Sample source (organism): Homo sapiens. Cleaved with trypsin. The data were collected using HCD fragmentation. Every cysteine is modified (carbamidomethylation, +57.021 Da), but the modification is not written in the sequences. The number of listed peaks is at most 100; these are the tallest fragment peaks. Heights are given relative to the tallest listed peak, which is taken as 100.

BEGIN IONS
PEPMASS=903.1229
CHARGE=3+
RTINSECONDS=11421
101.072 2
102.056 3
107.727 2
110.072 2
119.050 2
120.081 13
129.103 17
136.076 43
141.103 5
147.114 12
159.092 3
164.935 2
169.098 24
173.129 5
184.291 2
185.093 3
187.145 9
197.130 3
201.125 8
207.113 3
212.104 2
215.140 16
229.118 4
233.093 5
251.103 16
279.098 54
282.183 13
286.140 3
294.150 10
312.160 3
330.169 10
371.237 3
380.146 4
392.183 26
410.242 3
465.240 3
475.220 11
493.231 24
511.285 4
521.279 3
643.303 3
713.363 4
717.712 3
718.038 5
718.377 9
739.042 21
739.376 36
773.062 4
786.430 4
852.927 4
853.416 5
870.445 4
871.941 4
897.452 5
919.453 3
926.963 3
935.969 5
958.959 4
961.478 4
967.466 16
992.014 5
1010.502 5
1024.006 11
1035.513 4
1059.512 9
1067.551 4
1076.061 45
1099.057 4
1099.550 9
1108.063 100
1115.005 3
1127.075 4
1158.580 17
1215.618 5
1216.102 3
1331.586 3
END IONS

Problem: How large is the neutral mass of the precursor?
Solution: Using (m/z − 1.00728) × 3, the mass is 2706.347 Da.

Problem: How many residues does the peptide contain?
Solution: Its length is 23 residues.

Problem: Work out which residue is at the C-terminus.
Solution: Lysine (K).

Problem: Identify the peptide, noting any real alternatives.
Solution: YDLTPAIQTTSTLYERGFENIM[Oxidation]K - almost certain, 99%

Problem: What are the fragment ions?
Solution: 147.114: y1 +K, 294.150: y2 +M[Oxidation], 521.279: y4 +NI, 1010.502: y8, 852.927: y14(2+), 967.466: y16(2+) +QT, 1024.006: y17(2+) +I, 1059.512: y18(2+) +A, 1108.063: y19(2+) +P, 1158.580: y20(2+) +T, 279.098: b2 +YD, 392.183: b3 +L, 493.231: b4 +T, 129.103: y1-H2O, 958.959: y16-NH3(2+), 992.014: y17-CH4SO(2+), 1076.061: y19-CH4SO(2+), 1099.057: y19-H2O(2+), 1099.550: y19-NH3(2+), 475.220: b4-H2O, 643.303: b6-H2O, 251.103: a2, 465.240: a4, 897.452: p-NH3(3+), 141.103: int(PA-CO), 169.098: int(PA), 187.145: int(LT-CO), 197.130: int(LT-H2O), 201.125: int(DL-CO), 215.140: int(LT), 229.118: int(DL), 282.183: int(PAI), 330.169: int(DLT), 410.242: int(PAIQ), 511.285: int(PAIQT), 101.072: Q immonium, 102.056: E immonium, 120.081: F immonium, 136.076: Y immonium